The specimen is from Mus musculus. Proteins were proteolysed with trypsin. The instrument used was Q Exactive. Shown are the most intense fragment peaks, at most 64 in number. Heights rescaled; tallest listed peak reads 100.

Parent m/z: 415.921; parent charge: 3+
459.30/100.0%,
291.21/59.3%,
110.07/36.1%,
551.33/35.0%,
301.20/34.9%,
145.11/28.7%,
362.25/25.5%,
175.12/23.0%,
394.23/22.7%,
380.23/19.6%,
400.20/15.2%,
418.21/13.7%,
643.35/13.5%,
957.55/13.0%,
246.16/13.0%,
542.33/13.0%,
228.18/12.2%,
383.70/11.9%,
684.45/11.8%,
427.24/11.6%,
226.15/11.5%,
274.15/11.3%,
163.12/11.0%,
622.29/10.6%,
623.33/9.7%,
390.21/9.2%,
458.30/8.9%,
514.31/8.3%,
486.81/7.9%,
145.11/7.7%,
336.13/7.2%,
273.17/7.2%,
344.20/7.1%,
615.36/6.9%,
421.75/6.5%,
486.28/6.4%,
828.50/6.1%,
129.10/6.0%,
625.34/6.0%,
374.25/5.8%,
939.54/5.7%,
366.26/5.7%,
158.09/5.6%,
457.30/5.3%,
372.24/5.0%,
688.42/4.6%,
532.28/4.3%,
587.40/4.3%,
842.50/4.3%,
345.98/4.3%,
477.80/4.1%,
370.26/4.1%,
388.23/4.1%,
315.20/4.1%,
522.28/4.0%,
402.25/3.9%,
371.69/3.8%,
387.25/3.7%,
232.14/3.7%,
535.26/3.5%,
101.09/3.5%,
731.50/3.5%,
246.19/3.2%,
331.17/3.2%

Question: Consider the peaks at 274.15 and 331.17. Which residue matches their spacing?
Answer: Difference 57.02, in line with glycine (G) (residue mass 57.02).

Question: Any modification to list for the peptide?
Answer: Yes. On the peptide: an iTRAQ 4-plex tag on the N-terminus, an iTRAQ 4-plex tag on K5 and an iTRAQ 4-plex tag on K8.

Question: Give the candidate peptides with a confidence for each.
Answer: (+144.10)-EGSPK(+144.10)PAK(+144.10)
Certainty: near certain, 99%
Also possible: none found

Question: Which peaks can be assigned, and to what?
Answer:
  145.11 tag ion
  246.16 a1
  274.15 b1
  291.21 y1
  331.17 b2
  362.25 y2
  366.26 y4++
  390.21 a3
  394.23 b5++
  400.20 b3-H2O
  418.21 b3
  458.30 y6++
  459.30 y3
  477.80 y7-H2O++
  486.81 y7++
  514.31 GSPK(+144.10) internal
  731.50 y4

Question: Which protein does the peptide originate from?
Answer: Cylicin-2 (Cylc2, A0A571BEE2), residues 147 to 154.

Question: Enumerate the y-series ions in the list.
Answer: y1, y2, y3, y4, y6 and y7.